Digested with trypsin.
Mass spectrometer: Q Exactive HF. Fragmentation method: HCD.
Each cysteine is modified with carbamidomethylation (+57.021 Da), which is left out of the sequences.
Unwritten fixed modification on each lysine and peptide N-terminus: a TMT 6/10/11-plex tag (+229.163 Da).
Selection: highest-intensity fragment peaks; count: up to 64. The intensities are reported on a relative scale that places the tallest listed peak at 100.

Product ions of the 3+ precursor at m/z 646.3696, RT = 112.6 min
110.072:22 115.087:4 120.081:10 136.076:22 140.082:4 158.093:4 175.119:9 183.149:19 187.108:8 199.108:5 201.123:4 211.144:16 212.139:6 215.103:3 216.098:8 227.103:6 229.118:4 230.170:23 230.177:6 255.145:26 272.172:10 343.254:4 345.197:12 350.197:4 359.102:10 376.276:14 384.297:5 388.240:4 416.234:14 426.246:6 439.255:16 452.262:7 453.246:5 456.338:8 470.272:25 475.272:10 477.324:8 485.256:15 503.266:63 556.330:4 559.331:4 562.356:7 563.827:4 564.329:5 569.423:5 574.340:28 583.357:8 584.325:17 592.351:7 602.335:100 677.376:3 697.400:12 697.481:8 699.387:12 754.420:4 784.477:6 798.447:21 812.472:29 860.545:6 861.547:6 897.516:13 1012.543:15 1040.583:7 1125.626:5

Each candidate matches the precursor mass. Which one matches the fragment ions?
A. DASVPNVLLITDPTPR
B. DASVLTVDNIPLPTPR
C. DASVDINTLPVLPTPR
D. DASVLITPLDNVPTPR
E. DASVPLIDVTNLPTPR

Best fit: E
b and y ions that find a matching peak: 8 for A, 8 for B, 8 for C, 7 for D and 16 for E.

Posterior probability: 0.99
Matched peaks:
- y1-NH3, 158.093
- y1, 175.119
- internal-PL-CO, 183.149
- internal-SV, 187.108
- internal-PT, 199.108
- internal-VT, 201.123
- internal-PL, 211.144
- internal-DV, 215.103
- internal-TN, 216.098
- internal-ID, 229.118
- whole tag, 230.170
- y2-NH3, 255.145
- y2, 272.172
- b1, 345.197
- a2, 388.240
- b2, 416.234
- internal-PLID, 439.255
- y4-H2O, 452.262
- y4-NH3, 453.246
- y4, 470.272
- a3, 475.272
- b3-H2O, 485.256
- b3, 503.266
- a4, 574.340
- y5, 583.357
- b4-H2O, 584.325
- b4, 602.335
- y6, 697.400
- b5, 699.387
- a6, 784.477
- y7, 798.447
- b6, 812.472
- y8, 897.516
- y9, 1012.543
- b8, 1040.583
- y10, 1125.626